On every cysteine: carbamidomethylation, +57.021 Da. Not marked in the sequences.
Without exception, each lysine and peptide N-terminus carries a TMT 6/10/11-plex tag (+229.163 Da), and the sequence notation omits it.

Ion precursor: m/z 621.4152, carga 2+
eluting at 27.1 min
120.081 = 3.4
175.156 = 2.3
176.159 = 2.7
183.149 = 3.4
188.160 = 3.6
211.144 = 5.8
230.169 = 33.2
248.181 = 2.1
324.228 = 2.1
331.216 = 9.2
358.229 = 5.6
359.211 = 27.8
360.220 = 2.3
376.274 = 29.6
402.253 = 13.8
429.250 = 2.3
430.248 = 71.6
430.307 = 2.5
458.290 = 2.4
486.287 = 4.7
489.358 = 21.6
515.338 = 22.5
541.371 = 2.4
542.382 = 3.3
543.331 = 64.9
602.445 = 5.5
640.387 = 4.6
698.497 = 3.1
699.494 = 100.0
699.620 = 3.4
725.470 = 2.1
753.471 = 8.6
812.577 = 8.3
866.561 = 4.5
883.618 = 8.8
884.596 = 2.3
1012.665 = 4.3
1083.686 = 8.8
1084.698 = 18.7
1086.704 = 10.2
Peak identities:
  183.149 int IP-CO
  211.144 int IP
  230.169 cleaved tag
  324.228 int IPI
  331.216 a1
  359.211 b1
  376.274 y1
  402.253 a2
  430.248 b2
  489.358 y2
  515.338 a3
  543.331 b3
  602.445 y3
  640.387 b4
  699.494 y4
  725.470 a5
  753.471 b5
  812.577 y5
  866.561 b6
  883.618 y6
First choice: EAIPILK
Assignment confidence: 99%
Mods: only the fixed ones; Explained intensity: 83%; Cleavages seen: 6 of 6; Taxon: Gallus gallus; Stretches of unproven order: none

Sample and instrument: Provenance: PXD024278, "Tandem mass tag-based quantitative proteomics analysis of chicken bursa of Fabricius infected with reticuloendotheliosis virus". Sample species: Gallus gallus. The sample: strain: specific-pathogen-free chicken; material: bursa of Fabricius; fraction: 5. Digestion of the proteins employed trypsin. Instrument and fragmentation method: Q Exactive Plus, HCD.